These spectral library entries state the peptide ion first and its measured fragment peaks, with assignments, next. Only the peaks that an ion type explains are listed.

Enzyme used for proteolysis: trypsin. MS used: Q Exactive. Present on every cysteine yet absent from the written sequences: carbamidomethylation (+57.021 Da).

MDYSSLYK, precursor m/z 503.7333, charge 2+
104.053 = 99 <immonium M>
129.103 = 32 <y1-H2O>
130.087 = 21 <y1-NH3>
136.076 = 100 <immonium Y>
147.113 = 33 <y1>
157.061 = 3 <SS-H2O internal>
173.129 = 6 <SL-CO internal>
175.073 = 2 <SS internal>
201.124 = 8 <SL internal>
219.081 = 19 <a2>
223.108 = 3 <YS-CO internal>
233.093 = 8 <YS-H2O internal>
247.076 = 17 <b2>
251.104 = 40 <YS internal>
270.146 = 16 <SSL-H2O internal>
279.099 = 26 <DY internal>
288.156 = 8 <SSL internal>
292.166 = 7 <y2-H2O>
310.177 = 53 <y2>
320.125 = 22 <YSS-H2O internal>
338.135 = 8 <YSS internal>
348.120 = 12 <DYS-H2O internal>
366.130 = 5 <DYS internal>
451.221 = 4 <YSSL internal>
510.293 = 14 <y4>
597.328 = 19 <y5>
760.390 = 16 <y6>
875.413 = 18 <y7>
Estimated probability: 0.99